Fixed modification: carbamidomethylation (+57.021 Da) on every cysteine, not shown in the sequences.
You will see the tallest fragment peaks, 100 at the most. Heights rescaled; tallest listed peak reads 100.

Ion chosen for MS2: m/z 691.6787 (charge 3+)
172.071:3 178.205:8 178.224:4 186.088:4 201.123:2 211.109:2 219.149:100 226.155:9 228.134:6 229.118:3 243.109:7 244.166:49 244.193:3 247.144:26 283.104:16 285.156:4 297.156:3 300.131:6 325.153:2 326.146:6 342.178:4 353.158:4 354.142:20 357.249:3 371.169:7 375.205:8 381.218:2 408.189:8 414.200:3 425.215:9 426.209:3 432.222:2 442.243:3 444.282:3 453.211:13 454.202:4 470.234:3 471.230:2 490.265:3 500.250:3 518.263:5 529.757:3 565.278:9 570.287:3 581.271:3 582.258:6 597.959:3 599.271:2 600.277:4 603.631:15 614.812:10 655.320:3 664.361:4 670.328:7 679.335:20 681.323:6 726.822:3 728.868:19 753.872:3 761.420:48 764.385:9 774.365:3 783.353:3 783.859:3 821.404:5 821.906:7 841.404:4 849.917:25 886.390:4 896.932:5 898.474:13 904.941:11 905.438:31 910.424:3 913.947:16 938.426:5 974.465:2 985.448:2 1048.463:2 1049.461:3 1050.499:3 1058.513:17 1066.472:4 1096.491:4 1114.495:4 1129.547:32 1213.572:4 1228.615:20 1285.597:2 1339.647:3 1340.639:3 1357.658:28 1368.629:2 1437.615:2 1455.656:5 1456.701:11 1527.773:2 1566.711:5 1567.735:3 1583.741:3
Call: FVQGNSIEVACHPGYGLPK
Confidence in the match: highly likely, 90%
Modifications: only the fixed ones | Chemical formula: C93H141N25O27S | Calculated mass: 2072.0149 Da | Source protein: Complement factor H-related 3-like protein (W5QVR7) | Location: 228-246 | Organism: Macaca mulatta | Observed mass: 2072.014 Da | Order not fixed by the main ion series: F1-V2, S6-G16, P18-K19
Peak assignments: 219.15 (a2), 244.17 (y2), 905.44 (y17-NH3²⁺), 247.14 (b2), 849.92 (y16²⁺), 913.95 (y17²⁺), 904.94 (y17-H2O²⁺), 764.39 (y14²⁺), 226.16 (y2-H2O), 375.21 (b3), 821.91 (y15²⁺ 13C), 300.13 (int QGN), 821.40 (y15²⁺), 841.40 (y16-NH3²⁺), 285.16 (int VQG), 357.25 (y3), 655.32 (y12-H2O²⁺), 1527.77 (y14), 432.22 (b4)

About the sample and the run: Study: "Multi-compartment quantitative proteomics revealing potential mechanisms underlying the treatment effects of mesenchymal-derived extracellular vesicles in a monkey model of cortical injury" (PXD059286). Sample organism: Macaca mulatta. Sample conditions: material: depleted plasma; health: cortical injury of primary motor cortex; time: 14 days after injury (before second infusion). Proteolytic enzyme: trypsin. Fragmentation: HCD; instrument: Orbitrap Fusion Lumos.